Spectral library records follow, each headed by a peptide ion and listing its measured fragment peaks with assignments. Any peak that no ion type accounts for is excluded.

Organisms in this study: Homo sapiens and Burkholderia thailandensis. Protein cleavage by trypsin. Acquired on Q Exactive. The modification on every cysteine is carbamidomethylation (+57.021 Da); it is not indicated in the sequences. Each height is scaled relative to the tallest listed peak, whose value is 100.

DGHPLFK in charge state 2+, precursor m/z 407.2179
peak 110.072 100.0 immonium H
peak 120.081 74.1 immonium F
peak 129.103 96.1 y1-H2O
peak 130.086 59.2 y1-NH3
peak 147.113 70.3 y1
peak 292.103 22.7 b3-H2O
peak 294.182 45.2 y2
peak 310.115 56.0 b3
peak 321.192 21.2 y5^2
peak 358.212 9.1 internal-PLF
peak 492.257 10.1 a5
peak 504.321 61.8 y4
peak 520.252 22.2 b5
Assignment confidence: 90%

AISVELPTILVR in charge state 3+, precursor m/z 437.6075
peak 102.055 5.4 immonium E
peak 157.134 100.0 a2
peak 158.093 1.8 y1-NH3
peak 159.113 70.5 internal-SV-CO
peak 171.113 5.9 internal-PT-CO
peak 175.119 18.1 y1
peak 181.097 2.8 internal-PT-H2O
peak 185.129 26.7 b2
peak 185.165 1.9 internal-LV-CO
peak 187.108 46.6 internal-SV
peak 187.144 1.6 internal-TI-CO
peak 197.129 5.0 internal-TI-H2O
peak 199.109 4.6 internal-PT
peak 199.181 1.6 internal-IL-CO
peak 201.123 3.6 internal-IS
peak 213.160 1.9 internal-LV
peak 215.139 9.1 internal-TI
peak 227.175 2.1 internal-IL
peak 229.119 8.2 internal-VE
peak 243.134 3.6 internal-EL
peak 254.149 5.0 b3-H2O
peak 257.161 3.6 y2-NH3
peak 272.160 3.4 b3
peak 274.187 10.3 y2
peak 294.180 3.5 internal-LPT-H2O
peak 298.141 3.4 internal-SVE-H2O
peak 312.192 2.1 internal-LPT
peak 316.150 36.9 internal-SVE
peak 340.724 3.4 y6-H2O^2
peak 342.201 1.7 internal-VEL
peak 349.732 17.5 y6^2
peak 353.215 3.9 b4-H2O
peak 370.245 2.3 y3-NH3
peak 371.232 1.7 b4
peak 387.271 27.9 y3
peak 425.275 2.4 internal-LPTI
peak 429.235 5.4 internal-ISVE
peak 472.275 1.6 a5
peak 482.261 6.7 b5-H2O
peak 500.274 4.8 b5
peak 500.356 24.0 y4
peak 583.394 2.1 y5-H2O
peak 595.345 2.6 b6-H2O
peak 601.404 24.1 y5
peak 611.388 8.4 y11-H2O^2
peak 613.355 1.8 b6
peak 680.446 37.3 y6-H2O
peak 698.456 53.6 y6
peak 793.536 6.2 y7-H2O
peak 811.540 6.8 y7
peak 922.572 12.4 y8-H2O
peak 940.584 13.7 y8
Assignment confidence: 99%

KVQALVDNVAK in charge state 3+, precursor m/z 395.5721
peak 101.108 5.0 a1
peak 129.102 35.2 y1-H2O
peak 130.086 14.4 y1-NH3
peak 147.113 23.7 y1
peak 157.133 22.9 internal-AL-CO
peak 185.129 6.0 internal-AL
peak 186.124 6.8 internal-NV-CO
peak 187.108 4.5 internal-VD-CO
peak 200.103 27.9 internal-QA
peak 200.140 10.4 y2-H2O
peak 210.160 6.5 b2-H2O
peak 214.118 6.5 internal-NV
peak 215.103 8.2 internal-VD
peak 218.150 51.2 y2
peak 228.135 5.4 internal-VQ
peak 228.171 6.2 b2
peak 230.077 48.7 internal-DN
peak 299.171 13.1 internal-VQA
peak 313.187 19.4 internal-QAL
peak 317.218 13.1 y3
peak 323.182 4.5 y6^2
peak 329.145 48.2 internal-VDN
peak 338.220 7.6 b3-H2O
peak 356.230 22.4 b3
peak 399.272 12.8 a4
peak 409.255 8.9 b4-H2O
peak 410.240 17.2 b4-NH3
peak 414.234 4.8 y4-NH3
peak 427.267 100.0 b4
peak 428.213 6.3 internal-VDNV
peak 431.261 26.4 y4
peak 512.357 13.7 a5
peak 523.327 8.2 b5-NH3
peak 529.265 10.2 y5-NH3
peak 540.351 61.9 b5
peak 546.288 91.4 y5
peak 627.348 5.0 y6-H2O
peak 645.356 66.0 y6
Assignment confidence: 99%

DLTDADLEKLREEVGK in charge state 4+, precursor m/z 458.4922
peak 102.055 2.6 immonium E
peak 129.102 13.2 y1-H2O
peak 130.086 5.3 y1-NH3
peak 147.113 6.9 y1
peak 159.076 6.0 internal-DA-CO
peak 186.124 3.1 y2-H2O
peak 187.071 5.1 internal-DA
peak 189.087 11.2 internal-TD-CO
peak 199.072 2.5 internal-TD-H2O
peak 201.123 100.0 a2
peak 204.134 10.2 y2
peak 215.139 2.1 internal-LT
peak 217.082 18.6 internal-TD
peak 229.118 13.3 b2
peak 288.119 2.0 internal-TDA
peak 302.098 4.8 internal-DAD
peak 303.203 5.1 y3
peak 400.902 3.5 y10^3
peak 403.146 2.2 internal-TDAD
peak 415.741 2.5 y7^2
peak 439.245 2.0 y11^3
peak 453.989 2.1 parent-H2O^4
peak 454.239 3.4 parent-NH3^4
peak 462.924 6.0 y12^3
peak 479.787 7.5 y8^2
peak 501.266 5.6 y13^3
peak 501.601 6.6 y13^3 iso1
peak 534.949 7.6 y14^3
peak 535.285 9.3 y14^3 iso1
peak 544.309 8.1 y9^2
peak 600.852 12.6 y10^2
peak 649.851 2.4 y11-NH3^2
peak 658.364 15.6 y11^2
peak 684.878 2.4 y12-H2O^2
peak 685.376 3.5 y12-NH3^2
peak 693.883 27.9 y12^2
peak 717.387 2.0 y6
peak 742.391 2.2 y13-H2O^2
peak 751.396 13.2 y13^2
peak 830.473 4.3 y7
peak 958.569 2.8 y8
Assignment confidence: 99%